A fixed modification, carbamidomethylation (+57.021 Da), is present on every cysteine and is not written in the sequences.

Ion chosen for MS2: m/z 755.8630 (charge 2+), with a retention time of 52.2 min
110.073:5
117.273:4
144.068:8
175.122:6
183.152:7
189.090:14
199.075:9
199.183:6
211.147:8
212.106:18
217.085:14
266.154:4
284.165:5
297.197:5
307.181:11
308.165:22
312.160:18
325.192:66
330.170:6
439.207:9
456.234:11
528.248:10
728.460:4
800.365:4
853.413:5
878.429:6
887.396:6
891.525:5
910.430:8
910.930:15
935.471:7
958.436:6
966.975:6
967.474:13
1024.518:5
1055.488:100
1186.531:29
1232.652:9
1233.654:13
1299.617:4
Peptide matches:
  NPIMPASGCFGFGR (high, 99%)
Modifications: only the fixed ones
Chemical formula: C66H99N19O18S2
Mass error: +17.0 ppm
Matched intensity: 63%
Bonds covered: 7 of 13
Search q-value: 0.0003
From protein: Dihydroorotate dehydrogenase (pyrD, A0A1D2LED0)
Protein positions: 15-28
Taxon: Brochothrix thermosphacta
Precursor neutral mass: 1509.711 Da
Stretches of unproven order: N1-P2, G8-G13
Matched peaks:
175.122: y1
800.365: y7
887.396: y8
958.436: y9
1055.488: y10
528.248: y10²⁺
1186.531: y11
1299.617: y12
212.106: b2
325.192: b3
456.234: b4
307.181: b3-H2O
308.165: b3-NH3
439.207: b4-NH3
297.197: a3
183.152: int(PI-CO)
211.147: int(PI)

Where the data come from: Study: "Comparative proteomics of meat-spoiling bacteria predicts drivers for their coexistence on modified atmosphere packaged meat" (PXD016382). Sample conditions: material: bacterial cells; medium: meat simulation medium; time: exponential growth phase. Proteolytic enzyme: trypsin. MS/MS on Q Exactive HF-X, fragmentation by HCD.